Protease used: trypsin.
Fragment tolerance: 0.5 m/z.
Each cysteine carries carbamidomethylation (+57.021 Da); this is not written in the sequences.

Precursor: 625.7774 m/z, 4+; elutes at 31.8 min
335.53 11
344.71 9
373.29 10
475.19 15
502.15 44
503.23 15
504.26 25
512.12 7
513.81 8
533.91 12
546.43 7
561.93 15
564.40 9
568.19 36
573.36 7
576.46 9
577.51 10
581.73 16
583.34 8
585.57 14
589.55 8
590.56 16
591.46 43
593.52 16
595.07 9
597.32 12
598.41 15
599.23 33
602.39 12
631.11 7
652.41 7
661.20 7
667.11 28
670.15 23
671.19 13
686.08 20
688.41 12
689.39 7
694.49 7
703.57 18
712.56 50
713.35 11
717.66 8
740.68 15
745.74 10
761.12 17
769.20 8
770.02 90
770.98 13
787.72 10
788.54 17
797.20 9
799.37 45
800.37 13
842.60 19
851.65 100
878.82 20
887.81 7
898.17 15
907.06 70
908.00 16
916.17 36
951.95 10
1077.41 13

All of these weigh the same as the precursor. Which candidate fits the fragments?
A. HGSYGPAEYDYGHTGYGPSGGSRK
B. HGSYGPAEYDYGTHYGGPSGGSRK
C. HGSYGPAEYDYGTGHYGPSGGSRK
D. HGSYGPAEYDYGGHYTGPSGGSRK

A. Matched b and y ion counts: 34 for A, 30 for B, 31 for C and 30 for D.

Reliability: 99%
Peak annotations: 851.65 is y(16)^2+ | 770.02 is y(15)^2+ | 907.06 is b(17)^2+ | 712.56 is y(14)^2+ | 799.37 is b(8) | 502.15 is b(5) | 591.46 is y(6) | 916.17 is y(17)^2+ | 568.19 is y(16)^3+ | 599.23 is b(6) | 667.11 is y(19)^3+ | 504.26 is y(5) | 670.15 is b(7) | 878.82 is b(16)^2+ | 503.23 is b(5) iso1 | 1077.41 is b(10) | 671.19 is b(7) iso1 | 800.37 is b(8) iso1 | 688.41 is y(7) | 533.91 is y(11)^2+ | 602.39 is y(12)^2+ | 373.29 is y(8)^2+ or y(3)-17 | 797.20 is b(15)^2+ | 344.71 is y(7)^2+ | 513.81 is y(15)^3+ | 717.66 is b(13)^2+ | 573.36 is y(6)-18 | 652.41 is b(7)-18 | 631.11 is y(13)^2+ | 689.39 is y(7) iso1